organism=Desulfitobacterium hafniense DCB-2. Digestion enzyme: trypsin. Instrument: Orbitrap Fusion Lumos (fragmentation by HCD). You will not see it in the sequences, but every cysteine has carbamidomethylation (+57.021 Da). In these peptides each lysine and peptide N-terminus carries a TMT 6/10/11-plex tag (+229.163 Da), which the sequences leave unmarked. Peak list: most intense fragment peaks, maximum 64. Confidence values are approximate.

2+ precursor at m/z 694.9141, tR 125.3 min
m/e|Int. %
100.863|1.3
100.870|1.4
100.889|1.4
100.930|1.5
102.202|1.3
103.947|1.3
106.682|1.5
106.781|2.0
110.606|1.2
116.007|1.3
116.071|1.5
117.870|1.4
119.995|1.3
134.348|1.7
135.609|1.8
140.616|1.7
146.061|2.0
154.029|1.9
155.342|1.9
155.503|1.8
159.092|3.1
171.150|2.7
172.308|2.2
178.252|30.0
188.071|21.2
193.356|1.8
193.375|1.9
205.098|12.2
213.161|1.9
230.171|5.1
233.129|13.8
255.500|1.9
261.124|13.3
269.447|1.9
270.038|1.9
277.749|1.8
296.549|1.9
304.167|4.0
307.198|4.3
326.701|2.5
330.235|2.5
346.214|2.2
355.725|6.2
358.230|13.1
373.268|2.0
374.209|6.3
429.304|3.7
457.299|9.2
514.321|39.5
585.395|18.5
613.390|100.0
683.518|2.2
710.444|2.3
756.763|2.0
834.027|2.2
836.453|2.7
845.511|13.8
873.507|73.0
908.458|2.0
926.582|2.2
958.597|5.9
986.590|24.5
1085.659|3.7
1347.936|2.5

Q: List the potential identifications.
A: QVGVPYIVVW
Est. probability: 99%
Next best: none in contention

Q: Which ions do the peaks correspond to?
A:
- 159.092: imm. W
- 205.098: y1
- 213.161: int IV
- 230.171: tag ion
- 233.129: int PY-CO
- 261.124: int PY
- 304.167: y2
- 330.235: a1
- 358.230: b1
- 374.209: int PYI
- 429.304: a2
- 457.299: b2
- 514.321: b3
- 585.395: a4
- 613.390: b4
- 710.444: b5
- 845.511: a6
- 873.507: b6
- 958.597: a7
- 986.590: b7
- 1085.659: b8